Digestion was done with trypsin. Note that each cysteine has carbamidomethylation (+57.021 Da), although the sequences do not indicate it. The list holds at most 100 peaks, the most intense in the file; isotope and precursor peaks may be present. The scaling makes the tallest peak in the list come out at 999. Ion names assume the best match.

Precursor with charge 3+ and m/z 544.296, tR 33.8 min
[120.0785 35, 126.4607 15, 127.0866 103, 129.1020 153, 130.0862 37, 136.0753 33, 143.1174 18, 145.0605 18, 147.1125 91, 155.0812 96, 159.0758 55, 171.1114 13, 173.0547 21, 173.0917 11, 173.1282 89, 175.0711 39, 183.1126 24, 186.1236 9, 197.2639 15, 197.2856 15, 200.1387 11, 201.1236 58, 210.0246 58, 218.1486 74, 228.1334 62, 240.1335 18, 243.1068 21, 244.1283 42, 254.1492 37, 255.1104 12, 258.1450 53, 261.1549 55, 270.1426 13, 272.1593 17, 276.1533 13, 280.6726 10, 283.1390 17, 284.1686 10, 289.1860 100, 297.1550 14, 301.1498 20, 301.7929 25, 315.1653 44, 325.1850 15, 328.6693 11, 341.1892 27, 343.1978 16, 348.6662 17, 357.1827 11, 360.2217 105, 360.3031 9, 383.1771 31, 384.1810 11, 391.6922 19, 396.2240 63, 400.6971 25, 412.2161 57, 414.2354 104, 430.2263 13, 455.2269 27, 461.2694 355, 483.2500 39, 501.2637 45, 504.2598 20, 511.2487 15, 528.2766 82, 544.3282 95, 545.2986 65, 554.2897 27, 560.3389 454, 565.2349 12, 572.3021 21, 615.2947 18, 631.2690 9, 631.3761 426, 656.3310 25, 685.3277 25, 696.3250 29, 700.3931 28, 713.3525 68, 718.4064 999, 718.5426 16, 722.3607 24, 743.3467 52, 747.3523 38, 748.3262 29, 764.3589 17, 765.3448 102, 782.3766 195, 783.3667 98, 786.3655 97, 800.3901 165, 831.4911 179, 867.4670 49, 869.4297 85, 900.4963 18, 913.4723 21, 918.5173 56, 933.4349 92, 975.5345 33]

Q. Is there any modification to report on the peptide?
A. Modifications to report: none.

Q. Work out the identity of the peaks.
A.
129.1020  y_1-H2O
130.0862  y_1-NH3
143.1174  AV-CO internal
145.0605  a_2
147.1125  y_1
155.0812  TA-H2O internal
159.0758  SA internal
171.1114  AV internal
173.0547  b_2
173.0917  TA internal
186.1236  GK internal
200.1387  y_2-H2O
201.1236  y_2-NH3
218.1486  y_2
228.1334  LN internal
240.1335  GSL-H2O internal
243.1068  NQ internal
244.1283  TAA internal
258.1450  GSL internal
272.1593  y_3-NH3
280.6726  y_6++
283.1390  b_3-H2O
289.1860  y_3
301.1498  b_3
315.1653  TAAA internal
328.6693  b_6++
343.1978  y_4-NH3
348.6662  b_7-NH3++
357.1827  b_7++
360.2217  y_4
391.6922  b_8-H2O++
396.2240  b_4-H2O
400.6971  b_8++
414.2354  b_4
461.2694  y_5
511.2487  b_5-NH3
528.2766  b_5
560.3389  y_6
631.3761  y_7
656.3310  b_6
696.3250  b_7-NH3
700.3931  y_8-H2O
713.3525  b_7
718.4064  y_8
782.3766  b_8-H2O
783.3667  b_8-NH3
800.3901  b_8
831.4911  y_9
913.4723  b_9
918.5173  y_10
975.5345  y_11

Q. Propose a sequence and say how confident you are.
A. DGKLNQGSLSAVTAAAK, probability 0.99

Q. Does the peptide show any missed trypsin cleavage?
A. 1, C-terminal to K3.

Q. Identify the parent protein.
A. Probable electron transfer flavoprotein subunit alpha (SMACR_01843, A0A8S9A3W1), residues 45 to 61.

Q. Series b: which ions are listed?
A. b2, b3, b4, b5, b6, b7, b8 and b9.

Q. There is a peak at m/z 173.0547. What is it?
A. The peak at m/z 173.0547 belongs to b_2, i.e. the first 2 residues (DG), charge 1+.